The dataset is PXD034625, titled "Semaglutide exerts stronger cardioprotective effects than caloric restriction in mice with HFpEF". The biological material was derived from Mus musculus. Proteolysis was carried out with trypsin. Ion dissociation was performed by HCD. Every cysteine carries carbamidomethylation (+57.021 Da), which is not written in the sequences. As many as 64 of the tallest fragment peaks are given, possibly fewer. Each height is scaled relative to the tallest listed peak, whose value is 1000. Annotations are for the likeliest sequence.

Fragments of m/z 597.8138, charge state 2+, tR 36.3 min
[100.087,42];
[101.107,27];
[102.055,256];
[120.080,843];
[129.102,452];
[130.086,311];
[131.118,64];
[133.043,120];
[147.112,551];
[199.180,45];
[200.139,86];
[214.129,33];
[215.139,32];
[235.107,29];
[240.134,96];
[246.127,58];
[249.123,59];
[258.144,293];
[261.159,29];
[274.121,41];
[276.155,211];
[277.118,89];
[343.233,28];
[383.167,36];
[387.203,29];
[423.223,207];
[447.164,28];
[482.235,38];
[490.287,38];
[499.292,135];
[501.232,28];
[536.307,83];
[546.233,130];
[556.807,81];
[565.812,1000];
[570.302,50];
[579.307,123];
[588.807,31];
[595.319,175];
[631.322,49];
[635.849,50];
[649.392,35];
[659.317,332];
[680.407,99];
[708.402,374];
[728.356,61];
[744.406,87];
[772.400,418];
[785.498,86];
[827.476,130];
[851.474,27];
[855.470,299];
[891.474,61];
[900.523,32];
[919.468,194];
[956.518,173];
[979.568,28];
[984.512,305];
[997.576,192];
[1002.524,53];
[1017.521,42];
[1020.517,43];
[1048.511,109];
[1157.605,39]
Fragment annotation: 147.112 = y1+; 276.155 = y2+; 423.223 = y3+; 536.307 = y4+; 649.392 = y5+; 447.164 = b3+; 546.233 = b4+; 659.317 = b5+; 772.400 = b6+; 919.468 = b7+; 1048.511 = b8+; 129.102 = y1-H2O+; 130.086 = y1-NH3+; 258.144 = y2-H2O+; 383.167 = b3-CH4SO+; 482.235 = b4-CH4SO+; 595.319 = b5-CH4SO+; 708.402 = b6-CH4SO+; 855.470 = b7-CH4SO+; 984.512 = b8-CH4SO+; 631.322 = a5+; 744.406 = a6+; 891.474 = a7+; 1020.517 = a8+; 565.812 = p-CH4SO++; 588.807 = p-H2O++; 249.123 = internal FE-CO; 261.159 = internal LF; 277.118 = internal FE; 101.107 = imm. K; 102.055 = imm. E; 120.080 = imm. F
What it could be: {"[Formyl]-M[Oxidation]RDVILFEK": 0.35, "another sequence or form": 0.65}
Measured neutral mass: 1193.613 Da